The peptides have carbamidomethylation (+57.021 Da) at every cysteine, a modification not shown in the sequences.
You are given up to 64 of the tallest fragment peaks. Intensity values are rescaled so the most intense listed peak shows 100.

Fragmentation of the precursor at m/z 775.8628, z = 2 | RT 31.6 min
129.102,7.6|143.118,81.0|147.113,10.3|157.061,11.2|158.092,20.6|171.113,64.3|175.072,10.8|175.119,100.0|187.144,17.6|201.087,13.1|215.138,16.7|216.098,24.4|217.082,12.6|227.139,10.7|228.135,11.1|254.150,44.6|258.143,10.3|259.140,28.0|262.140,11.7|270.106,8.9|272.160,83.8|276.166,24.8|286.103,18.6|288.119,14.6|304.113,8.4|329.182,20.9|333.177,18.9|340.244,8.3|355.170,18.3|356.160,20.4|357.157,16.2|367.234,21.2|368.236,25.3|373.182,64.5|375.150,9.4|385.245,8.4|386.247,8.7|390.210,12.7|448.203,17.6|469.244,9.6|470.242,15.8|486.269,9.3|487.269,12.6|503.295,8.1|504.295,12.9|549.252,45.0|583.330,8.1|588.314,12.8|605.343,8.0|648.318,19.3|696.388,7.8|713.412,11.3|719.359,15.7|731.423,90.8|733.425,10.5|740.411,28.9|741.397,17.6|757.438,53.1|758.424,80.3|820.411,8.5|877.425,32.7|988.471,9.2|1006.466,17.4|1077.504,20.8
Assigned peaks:
| m/z | ion |
|---|---|
| 129.102 | y1-18 |
| 143.118 | a2 |
| 147.113 | y1 |
| 171.113 | b2 |
| 254.150 | int. TAV-18 |
| 258.143 | b3 |
| 262.140 | y2 |
| 270.106 | int. SEA-18 |
| 272.160 | int. TAV |
| 286.103 | int. SSE-18 |
| 288.119 | int. SEA |
| 304.113 | int. SSE |
| 329.182 | int. GTAV |
| 333.177 | y3 |
| 375.150 | int. SSEA |
| 448.203 | y4 |
| 549.252 | y5 |
| 648.318 | y6 |
| 719.359 | y7 |
| 820.411 | y8 |
| 877.425 | y9 |
| 1006.466 | y10 |
| 1077.504 | y11 |
Ranked matches:
* AVSSEAEGTAVTDADK, probability 0.99
Formula: C62H103N17O29 | Calculated monoisotopic mass: 1549.7108 Da | Explained intensity: 39% | Bond coverage: 13 of 15 | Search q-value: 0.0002 | Organism: Treponema denticola | Stretches of unproven order: A1-V2, S4-E5

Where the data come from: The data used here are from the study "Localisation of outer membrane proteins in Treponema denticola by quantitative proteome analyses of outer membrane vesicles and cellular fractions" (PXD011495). The sample was obtained from Treponema denticola ATCC 35405. Recorded for this sample: strain: ATCC 35405. Protein cleavage by trypsin. Measurements were performed with Q Exactive as the instrument.